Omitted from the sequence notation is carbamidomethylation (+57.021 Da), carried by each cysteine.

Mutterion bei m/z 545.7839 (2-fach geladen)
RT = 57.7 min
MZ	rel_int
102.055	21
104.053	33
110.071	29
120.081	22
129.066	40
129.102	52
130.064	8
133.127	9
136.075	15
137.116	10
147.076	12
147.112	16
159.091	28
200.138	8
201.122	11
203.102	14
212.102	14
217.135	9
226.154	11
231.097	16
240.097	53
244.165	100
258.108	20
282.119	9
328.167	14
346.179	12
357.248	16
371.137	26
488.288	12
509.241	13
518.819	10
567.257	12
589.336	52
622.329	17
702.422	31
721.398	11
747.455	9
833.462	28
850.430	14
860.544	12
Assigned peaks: 102.06 (a1); 104.05 (imm M); 129.10 (y1-H2O); 147.11 (y1); 226.15 (y2-H2O); 240.10 (b2-H2O); 244.17 (y2); 258.11 (b2); 328.17 (internal MLT-H2O); 346.18 (internal MLT); 357.25 (y3); 371.14 (b3-H2O); 488.29 (y4); 589.34 (y5); 702.42 (y6); 833.46 (y7)
Proposed peptides:
1. EQMLTMLPK	very strong
Modified residues: none | Formula: C47H83N11O14S2 | Precursor error: -2.7 ppm | Intensity explained: 58% | Protein's organism: Homo sapiens | Neutral mass: 1089.553 Da | Residues the ladder does not order: E1-Q2

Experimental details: Sample source (organism): Homo sapiens. Sample conditions: extract: whole proteome; method: triplex SILAC (light/medium/heavy), basic reversed-phase fractionation, Q Exactive; silac mix: light lenalidomide 1 uM, medium lenalidomide 10 uM, heavy DMSO; fraction: 06. Proteins were digested with trypsin. The technique used to fragment the peptides was HCD.